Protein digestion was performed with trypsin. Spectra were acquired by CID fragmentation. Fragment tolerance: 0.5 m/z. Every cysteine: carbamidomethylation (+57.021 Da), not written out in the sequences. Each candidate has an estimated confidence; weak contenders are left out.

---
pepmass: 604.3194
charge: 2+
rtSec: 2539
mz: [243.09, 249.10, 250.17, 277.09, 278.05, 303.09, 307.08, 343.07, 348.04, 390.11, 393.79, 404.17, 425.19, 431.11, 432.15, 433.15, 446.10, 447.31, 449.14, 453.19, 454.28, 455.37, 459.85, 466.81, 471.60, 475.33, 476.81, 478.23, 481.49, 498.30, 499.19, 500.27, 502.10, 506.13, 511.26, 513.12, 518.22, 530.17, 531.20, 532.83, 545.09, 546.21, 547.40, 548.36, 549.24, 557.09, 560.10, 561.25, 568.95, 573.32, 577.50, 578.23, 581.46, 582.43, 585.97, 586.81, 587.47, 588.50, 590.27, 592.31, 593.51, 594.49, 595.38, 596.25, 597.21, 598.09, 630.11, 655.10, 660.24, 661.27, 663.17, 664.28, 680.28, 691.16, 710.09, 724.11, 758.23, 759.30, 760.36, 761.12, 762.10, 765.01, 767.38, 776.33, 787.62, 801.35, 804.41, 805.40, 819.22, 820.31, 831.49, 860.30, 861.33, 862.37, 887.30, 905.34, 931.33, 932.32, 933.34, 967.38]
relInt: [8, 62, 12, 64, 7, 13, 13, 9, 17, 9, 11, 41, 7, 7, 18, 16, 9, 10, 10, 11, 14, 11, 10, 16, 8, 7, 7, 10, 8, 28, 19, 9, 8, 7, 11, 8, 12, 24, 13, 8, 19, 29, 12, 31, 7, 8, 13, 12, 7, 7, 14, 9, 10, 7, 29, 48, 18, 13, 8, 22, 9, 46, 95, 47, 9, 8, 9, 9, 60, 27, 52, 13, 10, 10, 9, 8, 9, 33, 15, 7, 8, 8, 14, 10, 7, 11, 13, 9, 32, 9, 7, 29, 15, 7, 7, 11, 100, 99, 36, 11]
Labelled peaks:
| m/z | ion |
|---|---|
| 931.33 | y9 |
| 595.38 | p-H2O++ |
| 277.09 | b2 |
| 249.10 | a2 |
| 660.24 | y6 |
| 663.17 | b6 |
| 759.30 | y7 |
| 548.36 | b5 |
| 860.30 | y8 |
| 661.27 | y6 iso1 |
| 530.17 | b5-H2O |
| 545.09 | y5 |
| 432.15 | y4 |
| 348.04 | b3 |
| 760.36 | y7 iso1 |
| 861.33 | y8 iso1 |
| 303.09 | y3 |
| 664.28 | b6 iso1 |
| 905.34 | b8 |
| 776.33 | b7 |
| 449.14 | b4 |
| 758.23 | b7-H2O |
| 549.24 | b5 iso1 |
| 887.30 | b8-H2O |
| 431.11 | b4-H2O |
Interpretation: LYATVDIEGAR
Confidence: 99%
Lower-ranked matches: none close
Modified residues: none
Calculated monoisotopic mass: 1206.6245 Da
Mass error: -0.2 ppm
Bond coverage: 7 of 10
Precursor neutral mass: 1206.624 Da